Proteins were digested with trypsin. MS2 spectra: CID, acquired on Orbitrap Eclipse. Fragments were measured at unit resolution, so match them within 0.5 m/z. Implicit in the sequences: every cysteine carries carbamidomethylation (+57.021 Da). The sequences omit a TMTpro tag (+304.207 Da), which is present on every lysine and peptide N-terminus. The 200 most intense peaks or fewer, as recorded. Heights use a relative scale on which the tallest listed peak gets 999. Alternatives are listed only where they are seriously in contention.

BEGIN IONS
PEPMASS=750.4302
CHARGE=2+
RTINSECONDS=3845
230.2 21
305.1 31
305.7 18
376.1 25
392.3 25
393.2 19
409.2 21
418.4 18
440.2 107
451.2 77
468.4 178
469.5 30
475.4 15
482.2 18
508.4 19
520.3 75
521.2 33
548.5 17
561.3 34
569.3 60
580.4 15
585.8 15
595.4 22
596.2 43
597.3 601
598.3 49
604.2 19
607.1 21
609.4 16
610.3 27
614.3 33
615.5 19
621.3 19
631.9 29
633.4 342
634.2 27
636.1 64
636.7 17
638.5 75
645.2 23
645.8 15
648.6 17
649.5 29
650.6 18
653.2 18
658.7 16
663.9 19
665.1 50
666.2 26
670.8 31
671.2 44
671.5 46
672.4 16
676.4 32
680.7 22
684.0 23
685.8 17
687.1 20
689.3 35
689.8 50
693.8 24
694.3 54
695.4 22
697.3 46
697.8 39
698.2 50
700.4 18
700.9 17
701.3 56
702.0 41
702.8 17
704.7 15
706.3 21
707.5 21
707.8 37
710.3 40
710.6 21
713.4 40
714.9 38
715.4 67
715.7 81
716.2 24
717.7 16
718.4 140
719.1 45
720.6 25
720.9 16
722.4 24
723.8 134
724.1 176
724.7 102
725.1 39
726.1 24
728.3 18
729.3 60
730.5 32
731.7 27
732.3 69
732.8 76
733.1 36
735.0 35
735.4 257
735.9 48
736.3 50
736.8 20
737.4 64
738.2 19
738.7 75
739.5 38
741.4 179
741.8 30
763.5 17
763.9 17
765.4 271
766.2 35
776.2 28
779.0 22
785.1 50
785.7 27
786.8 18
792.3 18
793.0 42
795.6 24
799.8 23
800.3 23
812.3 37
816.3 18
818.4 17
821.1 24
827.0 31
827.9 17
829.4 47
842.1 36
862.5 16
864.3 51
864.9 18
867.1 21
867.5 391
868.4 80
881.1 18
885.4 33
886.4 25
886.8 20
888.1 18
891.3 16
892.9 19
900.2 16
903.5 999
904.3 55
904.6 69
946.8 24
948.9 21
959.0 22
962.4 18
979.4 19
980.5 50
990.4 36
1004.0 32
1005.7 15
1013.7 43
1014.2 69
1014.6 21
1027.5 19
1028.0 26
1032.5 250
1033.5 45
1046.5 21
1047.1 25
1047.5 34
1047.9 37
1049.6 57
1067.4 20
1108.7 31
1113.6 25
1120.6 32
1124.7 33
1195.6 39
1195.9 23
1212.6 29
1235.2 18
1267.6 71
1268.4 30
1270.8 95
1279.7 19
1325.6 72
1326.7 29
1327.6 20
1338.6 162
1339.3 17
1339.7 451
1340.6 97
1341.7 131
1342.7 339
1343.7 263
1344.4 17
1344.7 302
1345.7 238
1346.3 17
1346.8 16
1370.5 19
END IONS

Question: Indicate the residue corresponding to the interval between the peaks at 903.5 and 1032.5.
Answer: Difference 129.0, in line with glutamate (E) (residue mass 129.0).

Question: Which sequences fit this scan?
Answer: YEPAPPPGVLR [0.98]

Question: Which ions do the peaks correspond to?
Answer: 735.4 -> y7 | 903.5 -> y9 | 1032.5 -> y10 | 468.4 -> b1 | 597.3 -> b2 | 694.3 -> b3 | 765.4 -> b4 | 1113.6 -> b8 | 1212.6 -> b9 | 718.4 -> y7-NH3 | 676.4 -> b3-H2O | 440.2 -> a1 | 737.4 -> a4 | 741.4 -> parent-H2O++ | 469.5 -> b1 iso1 | 598.3 -> b2 iso1 | 695.4 -> b3 iso1 | 1033.5 -> y10 iso1